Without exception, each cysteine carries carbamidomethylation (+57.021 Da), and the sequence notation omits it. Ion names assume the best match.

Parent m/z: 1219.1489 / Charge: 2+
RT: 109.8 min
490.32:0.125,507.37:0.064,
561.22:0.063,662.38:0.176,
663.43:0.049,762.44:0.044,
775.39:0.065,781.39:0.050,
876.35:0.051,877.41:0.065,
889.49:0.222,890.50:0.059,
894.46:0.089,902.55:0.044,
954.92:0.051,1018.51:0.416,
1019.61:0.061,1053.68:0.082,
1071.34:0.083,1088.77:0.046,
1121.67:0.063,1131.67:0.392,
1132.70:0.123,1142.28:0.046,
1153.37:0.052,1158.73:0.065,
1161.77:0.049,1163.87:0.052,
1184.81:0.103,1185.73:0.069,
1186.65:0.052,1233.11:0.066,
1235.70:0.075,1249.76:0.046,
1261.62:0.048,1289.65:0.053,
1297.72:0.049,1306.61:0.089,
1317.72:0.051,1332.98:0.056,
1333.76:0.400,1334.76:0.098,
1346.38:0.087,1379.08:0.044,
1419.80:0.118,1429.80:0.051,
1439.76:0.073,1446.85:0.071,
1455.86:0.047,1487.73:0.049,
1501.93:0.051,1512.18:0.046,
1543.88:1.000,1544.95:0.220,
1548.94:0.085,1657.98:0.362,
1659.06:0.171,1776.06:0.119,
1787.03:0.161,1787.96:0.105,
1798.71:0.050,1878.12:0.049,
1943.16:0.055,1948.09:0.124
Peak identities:
y4	490.32
y6	662.38
y6 13C	663.43
b7-H2O	762.44
y7	775.39
b8-H2O	876.35
b8-NH3	877.41
y8	889.49
y8 13C	890.50
b8	894.46
y9	1018.51
y9 13C	1019.61
y19++	1053.68
y10	1131.67
y10 13C	1132.70
b11	1235.70
b12-NH3	1289.65
b12	1306.61
y12	1333.76
y12 13C	1334.76
b13	1419.80
y13-NH3	1429.80
y13	1446.85
y14	1543.88
y14 13C	1544.95
b14	1548.94
y15	1657.98
y15 13C	1659.06
b16	1776.06
y16	1787.03
y16 13C	1787.96
y18	1943.16
b18	1948.09
Putative peptide: LFAYGVENPIMAIENLTATTLR 0.99
Modified residues: none
Formula: C110H177N27O33S
Theoretical neutral mass: 2436.2723 Da
Precursor mass error: +4.5 ppm
Intensity explained: 75%
Cleavages seen: 14 of 21
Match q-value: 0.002
Precursor neutral mass: 2436.283 Da
Order taken from the database: L1-A3, G5-V6, T17-A18, T19-R22

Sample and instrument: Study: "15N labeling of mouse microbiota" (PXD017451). The digestion used trypsin. Instrument: LTQ Orbitrap Elite (fragmentation by CID). Fragment tolerance: 0.5 m/z.